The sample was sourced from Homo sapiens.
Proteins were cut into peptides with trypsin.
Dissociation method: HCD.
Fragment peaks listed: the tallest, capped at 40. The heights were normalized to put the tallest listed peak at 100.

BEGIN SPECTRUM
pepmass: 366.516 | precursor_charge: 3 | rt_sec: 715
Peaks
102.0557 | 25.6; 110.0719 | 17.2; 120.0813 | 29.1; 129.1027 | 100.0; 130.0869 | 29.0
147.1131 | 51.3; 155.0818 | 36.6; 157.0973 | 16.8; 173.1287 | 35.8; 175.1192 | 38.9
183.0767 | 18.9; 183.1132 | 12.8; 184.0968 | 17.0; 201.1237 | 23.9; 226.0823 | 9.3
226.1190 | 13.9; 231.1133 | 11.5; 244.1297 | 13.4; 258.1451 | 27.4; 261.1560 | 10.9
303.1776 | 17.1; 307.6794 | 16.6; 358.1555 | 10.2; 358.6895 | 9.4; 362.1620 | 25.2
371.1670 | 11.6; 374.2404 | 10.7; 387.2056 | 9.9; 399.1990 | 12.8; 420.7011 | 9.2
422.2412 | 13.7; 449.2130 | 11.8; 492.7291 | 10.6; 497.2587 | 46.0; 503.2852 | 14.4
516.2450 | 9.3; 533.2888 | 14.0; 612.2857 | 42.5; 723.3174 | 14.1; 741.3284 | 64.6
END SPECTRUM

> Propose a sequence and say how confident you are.
- LSGVEDGHQR (confidence 99%)

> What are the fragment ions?
175.1192 y1 | 303.1776 y2 | 497.2587 y4 | 612.2857 y5 | 741.3284 y6 | 371.1670 y6++ | 420.7011 y7++ | 449.2130 y8++ | 492.7291 y9++ | 201.1237 b2 | 258.1451 b3 | 723.3174 y6-H2O | 362.1620 y6-H2O++ | 183.1132 b2-H2O | 173.1287 a2 | 129.1027 int(GV-CO) | 157.0973 int(GV) | 226.1190 int(SGV-H2O) | 244.1297 int(SGV) | 102.0557 imm E | 110.0719 imm H

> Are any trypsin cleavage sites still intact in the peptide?
Count: 0.

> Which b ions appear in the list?
b2 and b3.

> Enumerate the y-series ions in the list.
y1, y2, y4, y5, y6, y7, y8 and y9.